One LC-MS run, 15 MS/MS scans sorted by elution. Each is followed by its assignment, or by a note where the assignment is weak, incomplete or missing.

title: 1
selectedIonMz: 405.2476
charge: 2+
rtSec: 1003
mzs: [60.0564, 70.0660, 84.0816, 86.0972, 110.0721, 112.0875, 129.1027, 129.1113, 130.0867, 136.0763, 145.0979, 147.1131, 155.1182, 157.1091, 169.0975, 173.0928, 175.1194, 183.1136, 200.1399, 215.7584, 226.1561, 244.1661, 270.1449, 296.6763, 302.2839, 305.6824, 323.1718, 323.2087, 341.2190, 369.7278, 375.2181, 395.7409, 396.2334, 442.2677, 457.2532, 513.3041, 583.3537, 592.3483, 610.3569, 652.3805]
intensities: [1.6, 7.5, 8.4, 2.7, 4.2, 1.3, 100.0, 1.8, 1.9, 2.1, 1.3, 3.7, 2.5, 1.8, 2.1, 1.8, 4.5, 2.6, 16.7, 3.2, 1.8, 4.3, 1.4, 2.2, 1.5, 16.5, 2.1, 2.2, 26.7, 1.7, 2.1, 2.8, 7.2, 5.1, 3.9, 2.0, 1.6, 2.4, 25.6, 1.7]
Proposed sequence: AKPATPPK
Estimated probability: 0.99
Chemical formula: C37H64N10O10
Bond coverage: 7 of 7
Protein: Uncharacterized protein (Esi_0231_0015, D7FSC2)
Fragment matches:
70.0660: imm P
84.0816: imm K-NH3
129.1027: y1-H2O
130.0867: y1-NH3
145.0979: int(AT-CO)
147.1131: y1
169.0975: int(PA)
173.0928: int(AT)
183.1136: b2-NH3
200.1399: b2
226.1561: y2-H2O
244.1661: y2
270.1449: int(PAT)
296.6763: y6-H2O++
305.6824: y6++
323.2087: y3-H2O
341.2190: y3
369.7278: y7++
442.2677: y4
513.3041: y5
592.3483: y6-H2O
610.3569: y6

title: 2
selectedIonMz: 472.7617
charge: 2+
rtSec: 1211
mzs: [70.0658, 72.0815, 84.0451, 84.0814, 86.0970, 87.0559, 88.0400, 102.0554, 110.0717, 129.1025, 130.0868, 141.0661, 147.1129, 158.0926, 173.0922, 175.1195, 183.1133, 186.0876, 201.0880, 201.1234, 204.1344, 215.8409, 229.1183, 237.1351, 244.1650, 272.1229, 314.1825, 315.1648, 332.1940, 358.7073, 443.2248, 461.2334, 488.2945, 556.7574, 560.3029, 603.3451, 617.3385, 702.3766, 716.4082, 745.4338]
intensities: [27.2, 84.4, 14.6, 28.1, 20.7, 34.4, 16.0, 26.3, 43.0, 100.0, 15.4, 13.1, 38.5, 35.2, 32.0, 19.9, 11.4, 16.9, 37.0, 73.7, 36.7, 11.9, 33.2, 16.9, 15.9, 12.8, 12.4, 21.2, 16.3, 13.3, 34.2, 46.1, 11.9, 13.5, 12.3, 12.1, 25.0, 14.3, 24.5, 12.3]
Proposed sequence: DIVEQGKR
Estimated probability: 0.65
Fragment matches:
72.0815: imm V
84.0451: imm E-H2O
84.0814: imm K-NH3
86.0970: imm L/I
88.0400: a1
102.0554: imm E
158.0926: y1-NH3
175.1195: y1
201.1234: a2
229.1183: b2
314.1825: int(QGK)
358.7073: y6++
443.2248: int(EQGK)
488.2945: y4
617.3385: y5
716.4082: y6

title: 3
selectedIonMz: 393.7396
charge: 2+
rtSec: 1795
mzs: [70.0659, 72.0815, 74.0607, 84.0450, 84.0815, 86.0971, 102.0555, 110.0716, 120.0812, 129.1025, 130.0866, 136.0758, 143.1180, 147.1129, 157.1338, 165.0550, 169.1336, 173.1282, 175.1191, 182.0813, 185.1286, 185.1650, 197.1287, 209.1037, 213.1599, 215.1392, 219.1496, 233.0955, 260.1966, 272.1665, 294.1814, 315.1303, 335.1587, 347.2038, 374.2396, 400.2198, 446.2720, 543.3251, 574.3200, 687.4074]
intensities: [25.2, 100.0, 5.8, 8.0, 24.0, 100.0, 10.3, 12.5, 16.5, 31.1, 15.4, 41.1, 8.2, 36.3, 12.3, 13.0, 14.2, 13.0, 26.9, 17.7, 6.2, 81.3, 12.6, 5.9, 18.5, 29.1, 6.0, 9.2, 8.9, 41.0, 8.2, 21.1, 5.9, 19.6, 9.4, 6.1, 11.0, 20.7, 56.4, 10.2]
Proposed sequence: VLAEINK
Estimated probability: 0.50
Fragment matches:
72.0815: imm V
84.0450: imm E-H2O
84.0815: imm K-NH3
86.0971: imm L/I
102.0555: imm E
129.1025: y1-H2O
130.0866: y1-NH3
147.1129: y1
157.1338: int(LA-CO)
185.1286: int(LA)
185.1650: a2
213.1599: b2
374.2396: y3
574.3200: y5
687.4074: y6

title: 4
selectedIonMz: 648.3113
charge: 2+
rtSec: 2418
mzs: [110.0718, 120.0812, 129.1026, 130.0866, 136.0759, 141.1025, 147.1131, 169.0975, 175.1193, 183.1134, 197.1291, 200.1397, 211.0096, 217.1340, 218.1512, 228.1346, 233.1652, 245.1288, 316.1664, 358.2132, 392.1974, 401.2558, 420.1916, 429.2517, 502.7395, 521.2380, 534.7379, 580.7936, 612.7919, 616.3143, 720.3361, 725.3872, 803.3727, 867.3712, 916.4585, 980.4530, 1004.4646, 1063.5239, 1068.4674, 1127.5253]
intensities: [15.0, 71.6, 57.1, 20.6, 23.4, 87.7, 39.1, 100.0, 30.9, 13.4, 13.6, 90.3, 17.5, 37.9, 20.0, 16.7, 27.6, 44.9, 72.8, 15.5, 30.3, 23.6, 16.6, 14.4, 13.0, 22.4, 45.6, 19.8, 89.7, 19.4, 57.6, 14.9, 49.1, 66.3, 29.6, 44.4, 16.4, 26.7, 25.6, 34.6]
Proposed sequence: no reliable match

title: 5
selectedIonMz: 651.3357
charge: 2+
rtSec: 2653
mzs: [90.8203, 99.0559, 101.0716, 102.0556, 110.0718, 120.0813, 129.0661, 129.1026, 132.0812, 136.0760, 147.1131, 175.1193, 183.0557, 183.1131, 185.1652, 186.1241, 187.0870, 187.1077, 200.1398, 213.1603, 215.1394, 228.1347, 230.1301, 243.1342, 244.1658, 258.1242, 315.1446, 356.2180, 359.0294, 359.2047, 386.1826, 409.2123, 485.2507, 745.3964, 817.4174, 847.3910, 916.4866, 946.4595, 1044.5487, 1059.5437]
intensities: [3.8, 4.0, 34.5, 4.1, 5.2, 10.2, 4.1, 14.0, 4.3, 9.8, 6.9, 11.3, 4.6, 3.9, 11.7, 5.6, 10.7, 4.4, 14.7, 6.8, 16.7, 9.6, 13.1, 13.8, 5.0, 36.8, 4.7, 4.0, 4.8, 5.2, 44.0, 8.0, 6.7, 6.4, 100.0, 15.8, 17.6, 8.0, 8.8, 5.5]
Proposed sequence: AWQVPTTNTGAR
Estimated probability: 0.60
Fragment matches:
101.0716: imm Q
129.0661: int(GA)
175.1193: y1
200.1398: int(QV-CO)
228.1347: int(QV)
230.1301: a2
258.1242: b2
315.1446: int(WQ)
386.1826: b3
409.2123: y8++
485.2507: b4
817.4174: y8
916.4866: y9
1044.5487: y10

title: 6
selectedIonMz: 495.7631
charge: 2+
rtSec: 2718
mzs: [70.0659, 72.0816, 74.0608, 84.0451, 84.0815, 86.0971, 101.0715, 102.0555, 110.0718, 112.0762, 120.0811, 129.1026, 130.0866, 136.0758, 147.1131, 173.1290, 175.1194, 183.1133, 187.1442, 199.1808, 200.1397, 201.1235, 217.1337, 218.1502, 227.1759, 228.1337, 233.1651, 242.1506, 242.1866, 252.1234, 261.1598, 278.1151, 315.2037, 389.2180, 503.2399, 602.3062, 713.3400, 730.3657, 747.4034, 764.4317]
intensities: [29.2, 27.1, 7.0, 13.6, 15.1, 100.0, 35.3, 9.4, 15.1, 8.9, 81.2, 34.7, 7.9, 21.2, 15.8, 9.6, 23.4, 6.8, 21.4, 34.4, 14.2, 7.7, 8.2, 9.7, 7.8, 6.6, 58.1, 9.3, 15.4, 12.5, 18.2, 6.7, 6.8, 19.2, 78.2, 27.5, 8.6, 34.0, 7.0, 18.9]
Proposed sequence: FLQVPAC[+57.0215]R
Estimated probability: 0.65
Fragment matches:
70.0659: imm P
72.0816: imm V
84.0451: imm Q-NH3
86.0971: imm L/I
101.0715: imm Q
120.0811: imm F
175.1194: y1
200.1397: int(QV-CO)
228.1337: int(QV)
233.1651: a2
242.1506: int(LQ)
252.1234: y4++
261.1598: b2
389.2180: b3
503.2399: y4
602.3062: y5
713.3400: y6-NH3
730.3657: y6

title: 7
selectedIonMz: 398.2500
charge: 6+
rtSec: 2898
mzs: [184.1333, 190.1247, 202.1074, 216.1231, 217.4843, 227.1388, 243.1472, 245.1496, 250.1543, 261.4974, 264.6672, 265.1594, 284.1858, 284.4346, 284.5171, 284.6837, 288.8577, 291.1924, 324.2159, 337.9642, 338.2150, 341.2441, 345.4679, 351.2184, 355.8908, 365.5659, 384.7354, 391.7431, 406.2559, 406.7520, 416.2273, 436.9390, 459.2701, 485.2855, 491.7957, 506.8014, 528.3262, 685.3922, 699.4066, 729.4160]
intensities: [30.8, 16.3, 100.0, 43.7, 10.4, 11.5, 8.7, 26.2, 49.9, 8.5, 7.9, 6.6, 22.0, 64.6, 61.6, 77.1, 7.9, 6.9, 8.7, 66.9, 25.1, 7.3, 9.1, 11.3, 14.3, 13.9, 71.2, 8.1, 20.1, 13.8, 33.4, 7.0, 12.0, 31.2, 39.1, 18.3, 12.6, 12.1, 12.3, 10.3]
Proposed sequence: unknown

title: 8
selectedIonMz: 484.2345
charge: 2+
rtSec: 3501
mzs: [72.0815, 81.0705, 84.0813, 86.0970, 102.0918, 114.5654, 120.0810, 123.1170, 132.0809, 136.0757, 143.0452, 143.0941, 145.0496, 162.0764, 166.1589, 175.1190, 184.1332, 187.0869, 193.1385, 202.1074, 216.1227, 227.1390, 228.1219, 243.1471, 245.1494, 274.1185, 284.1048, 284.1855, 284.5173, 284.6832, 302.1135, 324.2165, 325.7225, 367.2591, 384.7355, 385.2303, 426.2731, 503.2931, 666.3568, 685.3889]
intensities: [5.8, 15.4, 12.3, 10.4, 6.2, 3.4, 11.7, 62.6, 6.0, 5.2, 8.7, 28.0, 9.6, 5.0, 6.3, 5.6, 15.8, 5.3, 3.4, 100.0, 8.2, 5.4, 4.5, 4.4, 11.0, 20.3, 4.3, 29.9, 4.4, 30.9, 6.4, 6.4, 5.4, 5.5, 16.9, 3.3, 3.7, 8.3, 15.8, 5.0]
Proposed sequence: DWYTNLR
Estimated probability: 0.60
Fragment matches:
86.0970: imm L/I
136.0757: imm Y
175.1190: y1
243.1471: y4-H2O++
274.1185: a2
284.1048: b2-H2O
302.1135: b2
503.2931: y4
666.3568: y5

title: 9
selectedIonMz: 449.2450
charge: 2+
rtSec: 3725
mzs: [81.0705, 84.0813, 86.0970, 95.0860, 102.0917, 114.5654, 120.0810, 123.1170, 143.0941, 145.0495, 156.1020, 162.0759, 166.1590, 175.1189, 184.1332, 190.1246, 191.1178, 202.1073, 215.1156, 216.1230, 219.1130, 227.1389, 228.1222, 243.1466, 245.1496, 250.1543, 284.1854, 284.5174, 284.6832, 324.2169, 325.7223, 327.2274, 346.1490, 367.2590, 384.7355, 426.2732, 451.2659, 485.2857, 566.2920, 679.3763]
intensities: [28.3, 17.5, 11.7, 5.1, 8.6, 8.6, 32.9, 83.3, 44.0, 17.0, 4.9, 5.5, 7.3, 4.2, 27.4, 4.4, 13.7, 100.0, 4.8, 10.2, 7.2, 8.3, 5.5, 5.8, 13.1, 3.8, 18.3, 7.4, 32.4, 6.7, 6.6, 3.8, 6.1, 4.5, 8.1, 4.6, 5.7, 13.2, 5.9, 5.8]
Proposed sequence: FAIDLYR
Estimated probability: 0.70
Fragment matches:
86.0970: imm L/I
120.0810: imm F
175.1189: y1
191.1178: a2
219.1130: b2
451.2659: y3
566.2920: y4
679.3763: y5

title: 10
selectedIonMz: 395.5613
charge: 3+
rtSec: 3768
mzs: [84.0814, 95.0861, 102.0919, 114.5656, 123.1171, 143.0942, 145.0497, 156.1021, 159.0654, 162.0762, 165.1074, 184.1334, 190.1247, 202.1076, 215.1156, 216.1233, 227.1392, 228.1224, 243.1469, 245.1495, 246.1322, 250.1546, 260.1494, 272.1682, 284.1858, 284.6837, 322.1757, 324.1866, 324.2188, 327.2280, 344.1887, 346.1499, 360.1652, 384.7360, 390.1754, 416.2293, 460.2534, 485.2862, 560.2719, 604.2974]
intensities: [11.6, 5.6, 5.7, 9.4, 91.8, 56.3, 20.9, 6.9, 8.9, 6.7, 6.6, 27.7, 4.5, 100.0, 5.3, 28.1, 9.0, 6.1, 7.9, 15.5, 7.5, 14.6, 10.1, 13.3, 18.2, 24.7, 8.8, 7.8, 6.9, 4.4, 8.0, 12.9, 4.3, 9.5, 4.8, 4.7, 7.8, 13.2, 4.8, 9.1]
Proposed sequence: no reliable match

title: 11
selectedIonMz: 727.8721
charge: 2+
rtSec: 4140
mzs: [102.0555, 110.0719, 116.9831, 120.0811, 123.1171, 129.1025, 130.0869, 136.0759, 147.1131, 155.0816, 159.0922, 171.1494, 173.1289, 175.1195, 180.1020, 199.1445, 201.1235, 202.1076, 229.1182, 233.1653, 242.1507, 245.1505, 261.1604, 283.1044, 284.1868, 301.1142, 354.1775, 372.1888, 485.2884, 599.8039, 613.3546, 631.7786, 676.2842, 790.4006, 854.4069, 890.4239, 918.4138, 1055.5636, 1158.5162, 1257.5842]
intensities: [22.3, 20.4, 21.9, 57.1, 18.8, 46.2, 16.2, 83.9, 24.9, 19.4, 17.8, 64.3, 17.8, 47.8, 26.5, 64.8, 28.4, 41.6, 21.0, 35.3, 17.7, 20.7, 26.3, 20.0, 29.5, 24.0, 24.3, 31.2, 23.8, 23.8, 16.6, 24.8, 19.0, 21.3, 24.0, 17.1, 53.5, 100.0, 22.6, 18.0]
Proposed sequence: EGGGVPNSPLSWVR
Estimated probability: 0.60
Fragment matches:
102.0555: a1
159.0922: imm W
175.1195: y1
283.1044: b4-H2O
301.1142: b4
890.4239: b10-H2O
1055.5636: y9

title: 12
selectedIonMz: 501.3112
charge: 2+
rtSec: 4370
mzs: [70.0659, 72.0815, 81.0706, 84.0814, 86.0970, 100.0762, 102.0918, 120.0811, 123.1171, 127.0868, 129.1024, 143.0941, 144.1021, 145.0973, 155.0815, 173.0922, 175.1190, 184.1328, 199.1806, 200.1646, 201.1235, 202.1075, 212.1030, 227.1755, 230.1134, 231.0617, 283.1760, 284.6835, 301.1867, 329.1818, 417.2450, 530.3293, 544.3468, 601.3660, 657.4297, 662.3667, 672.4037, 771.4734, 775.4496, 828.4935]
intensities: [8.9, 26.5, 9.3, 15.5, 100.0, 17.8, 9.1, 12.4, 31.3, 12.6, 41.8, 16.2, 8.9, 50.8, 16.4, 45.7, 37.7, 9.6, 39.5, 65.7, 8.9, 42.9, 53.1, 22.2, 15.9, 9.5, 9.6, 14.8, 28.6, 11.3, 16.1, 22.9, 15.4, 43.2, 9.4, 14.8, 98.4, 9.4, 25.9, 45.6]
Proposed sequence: ILLTC[+57.0215]LLR
Estimated probability: 0.50
Fragment matches:
86.0970: imm L/I
175.1190: y1
199.1806: a2
227.1755: b2
662.3667: y5
775.4496: y6

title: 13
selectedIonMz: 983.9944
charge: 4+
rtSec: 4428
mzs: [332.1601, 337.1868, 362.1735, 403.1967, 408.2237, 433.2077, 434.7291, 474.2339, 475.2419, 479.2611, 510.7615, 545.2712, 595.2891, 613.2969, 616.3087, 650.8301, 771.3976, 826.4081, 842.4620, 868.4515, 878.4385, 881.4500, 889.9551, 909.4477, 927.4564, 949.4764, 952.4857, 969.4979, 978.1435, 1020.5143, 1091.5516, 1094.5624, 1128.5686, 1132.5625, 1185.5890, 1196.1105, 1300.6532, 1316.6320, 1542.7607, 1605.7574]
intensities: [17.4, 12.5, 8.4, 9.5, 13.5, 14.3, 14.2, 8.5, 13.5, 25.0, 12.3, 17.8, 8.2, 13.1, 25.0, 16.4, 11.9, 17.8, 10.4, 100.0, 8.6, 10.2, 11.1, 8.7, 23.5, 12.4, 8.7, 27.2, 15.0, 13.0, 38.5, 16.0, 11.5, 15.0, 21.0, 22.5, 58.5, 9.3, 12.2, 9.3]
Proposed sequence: none found

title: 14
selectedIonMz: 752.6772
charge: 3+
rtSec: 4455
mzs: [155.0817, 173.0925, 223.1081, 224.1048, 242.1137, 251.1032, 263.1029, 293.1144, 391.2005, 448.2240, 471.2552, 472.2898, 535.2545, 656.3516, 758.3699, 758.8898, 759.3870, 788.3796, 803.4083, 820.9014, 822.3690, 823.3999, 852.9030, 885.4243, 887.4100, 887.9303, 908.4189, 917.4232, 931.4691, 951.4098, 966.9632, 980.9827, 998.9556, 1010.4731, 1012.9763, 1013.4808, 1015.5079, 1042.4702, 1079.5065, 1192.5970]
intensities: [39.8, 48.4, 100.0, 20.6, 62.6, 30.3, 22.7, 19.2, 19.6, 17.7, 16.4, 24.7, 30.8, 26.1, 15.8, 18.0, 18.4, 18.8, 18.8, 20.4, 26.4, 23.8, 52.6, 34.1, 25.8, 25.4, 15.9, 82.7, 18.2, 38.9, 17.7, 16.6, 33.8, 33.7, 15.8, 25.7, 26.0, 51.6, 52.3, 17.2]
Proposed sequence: no reliable match

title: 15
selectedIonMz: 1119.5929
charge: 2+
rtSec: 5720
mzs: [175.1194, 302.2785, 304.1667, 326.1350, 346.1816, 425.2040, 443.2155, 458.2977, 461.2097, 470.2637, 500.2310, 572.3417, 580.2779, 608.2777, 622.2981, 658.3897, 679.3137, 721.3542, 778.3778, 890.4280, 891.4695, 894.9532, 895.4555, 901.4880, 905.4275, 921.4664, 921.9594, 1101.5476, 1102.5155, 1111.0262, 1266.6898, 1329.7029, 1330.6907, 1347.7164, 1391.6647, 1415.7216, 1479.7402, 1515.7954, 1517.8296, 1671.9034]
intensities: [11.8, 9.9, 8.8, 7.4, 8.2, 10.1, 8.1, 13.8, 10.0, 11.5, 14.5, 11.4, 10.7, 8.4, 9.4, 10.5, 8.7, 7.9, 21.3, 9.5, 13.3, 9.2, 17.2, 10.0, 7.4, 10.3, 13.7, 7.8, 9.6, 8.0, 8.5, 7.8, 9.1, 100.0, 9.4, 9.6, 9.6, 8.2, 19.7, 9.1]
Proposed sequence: VVM[+15.9949]DFLGIPYSVTEVNPLTK
Estimated probability: 0.90
Chemical formula: C103H164N22O31S
Bond coverage: 9 of 19
Protein: Prostaglandin E synthase 2 (Esi_0022_0155, D8LIK1)
Fragment matches:
346.1816: b3
458.2977: y4
461.2097: b4
572.3417: y5
580.2779: a5
608.2777: b5
721.3542: b6
778.3778: b7
891.4695: b8
901.4880: y8
1329.7029: y12-H2O
1330.6907: y12-NH3
1347.7164: y12
1517.8296: y14

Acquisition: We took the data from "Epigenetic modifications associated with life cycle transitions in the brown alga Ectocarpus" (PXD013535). Sample origin: Ectocarpus siliculosus. Experimental condition: strain: Ec32; material: histones from isolated nuclei; extract: acid-extracted histones, SDS-PAGE gel band, protease digest. The proteins had been digested by trypsin. Precursors were fragmented using HCD; instrument: Q Exactive HF-X.